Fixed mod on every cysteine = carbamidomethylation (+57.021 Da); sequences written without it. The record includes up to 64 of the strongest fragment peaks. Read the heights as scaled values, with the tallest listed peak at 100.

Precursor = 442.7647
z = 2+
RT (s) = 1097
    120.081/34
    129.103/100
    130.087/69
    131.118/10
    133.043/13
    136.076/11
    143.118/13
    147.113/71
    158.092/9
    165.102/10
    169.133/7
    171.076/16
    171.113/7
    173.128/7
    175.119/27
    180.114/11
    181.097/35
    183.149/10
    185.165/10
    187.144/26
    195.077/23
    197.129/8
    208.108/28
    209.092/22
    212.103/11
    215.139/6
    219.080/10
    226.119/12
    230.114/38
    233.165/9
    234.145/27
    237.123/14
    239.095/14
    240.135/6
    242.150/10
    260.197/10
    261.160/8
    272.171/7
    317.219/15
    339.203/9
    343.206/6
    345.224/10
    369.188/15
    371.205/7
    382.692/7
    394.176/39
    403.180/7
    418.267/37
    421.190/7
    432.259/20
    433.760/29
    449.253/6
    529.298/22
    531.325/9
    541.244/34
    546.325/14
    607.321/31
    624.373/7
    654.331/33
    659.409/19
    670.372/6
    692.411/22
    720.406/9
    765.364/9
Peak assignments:
y_1 147.11
y_2 260.20
y_3 317.22
y_4 418.27
y_5 546.33
y_6 659.41
b_2 226.12
b_3 339.20
y_1-H2O 129.10
y_1-NH3 130.09
y_5-NH3 529.30
b_2-H2O 208.11
b_2-NH3 209.09
b_4-H2O 449.25
b_6-H2O 607.32
b_7-H2O 720.41
precursor-H2O^2 433.76
Assignment: QPLQTGIK
Posterior probability: 0.99
Modified residues: none | Elemental formula: C39H69N11O12 | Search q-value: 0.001 | Neutral mass: 883.515 Da

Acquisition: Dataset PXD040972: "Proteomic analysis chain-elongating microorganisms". Cell pellets lysed by bead beating in TEAB/NaDOC/B-PER, TCA precipitation, reduction, alkylation, trypsin digestion, HLB SPE; nanoLC C18 (EASY-nLC 1200) with Q Exactive Plus Orbitrap, DDA top 10, label-free quantification. Sample details: organism: Clostridium kluyveri-dominated enrichment culture; material: cell pellet; medium: mineral medium. The digestion used trypsin. Precursor fragmentation: HCD.